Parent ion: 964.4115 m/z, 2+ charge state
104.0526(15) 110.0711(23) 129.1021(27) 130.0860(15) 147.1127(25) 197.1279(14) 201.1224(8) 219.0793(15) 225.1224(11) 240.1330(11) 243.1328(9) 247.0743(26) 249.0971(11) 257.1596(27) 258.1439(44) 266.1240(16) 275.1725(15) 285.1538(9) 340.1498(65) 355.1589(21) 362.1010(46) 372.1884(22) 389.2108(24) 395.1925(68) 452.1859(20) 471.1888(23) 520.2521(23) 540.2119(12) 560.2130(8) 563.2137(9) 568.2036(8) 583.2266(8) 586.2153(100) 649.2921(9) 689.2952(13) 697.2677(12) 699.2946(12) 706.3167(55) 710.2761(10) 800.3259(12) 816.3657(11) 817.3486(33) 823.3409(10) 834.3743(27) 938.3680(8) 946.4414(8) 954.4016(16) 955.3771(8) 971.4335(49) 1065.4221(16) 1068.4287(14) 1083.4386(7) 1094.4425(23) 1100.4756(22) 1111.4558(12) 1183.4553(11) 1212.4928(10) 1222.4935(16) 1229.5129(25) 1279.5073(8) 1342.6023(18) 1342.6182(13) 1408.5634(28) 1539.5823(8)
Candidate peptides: {"[-17.0265]-QLDMDLEEHQGEMNQK": "99%"}
Modifications: cyclisation to pyroglutamate on the N-terminus | Molecular formula: C78H122N22O31S2 | Precursor mass error: -0.2 ppm | Cleavages seen: 14 of 15 | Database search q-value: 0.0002 | Measured neutral mass: 1926.808 Da | Order taken from the database: Q1-L2
Matched peaks: 147.1127: y1 | 275.1725: y2 | 389.2108: y3 | 520.2521: y4 | 649.2921: y5 | 706.3167: y6 | 834.3743: y7 | 971.4335: y8 | 1100.4756: y9 | 1229.5129: y10 | 1342.6023: y11 | 225.1224: b2 | 340.1498: b3 | 471.1888: b4 | 586.2153: b5 | 699.2946: b6 | 1094.4425: b9 | 1222.4935: b10 | 1279.5073: b11 | 1408.5634: b12 | 129.1021: y1-H2O | 130.0860: y1-NH3 | 257.1596: y2-H2O | 258.1439: y2-NH3 | 372.1884: y3-NH3 | 689.2952: y6-NH3 | 816.3657: y7-H2O | 817.3486: y7-NH3 | 954.4016: y8-NH3 | 1083.4386: y9-NH3 | 1212.4928: y10-NH3 | 568.2036: b5-H2O | 197.1279: a2 | 219.0793: int(DM-CO) | 243.1328: int(LE) | 247.0743: int(DM) | 266.1240: int(HQ) | 362.1010: int(DMD) | 452.1859: int(EHQG) | 104.0526: Imm-M | 110.0711: Imm-H

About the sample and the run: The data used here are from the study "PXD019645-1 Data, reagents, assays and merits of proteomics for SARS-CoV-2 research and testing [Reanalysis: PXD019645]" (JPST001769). Proteins were digested with trypsin. Mass spectrometer: Orbitrap Fusion Lumos.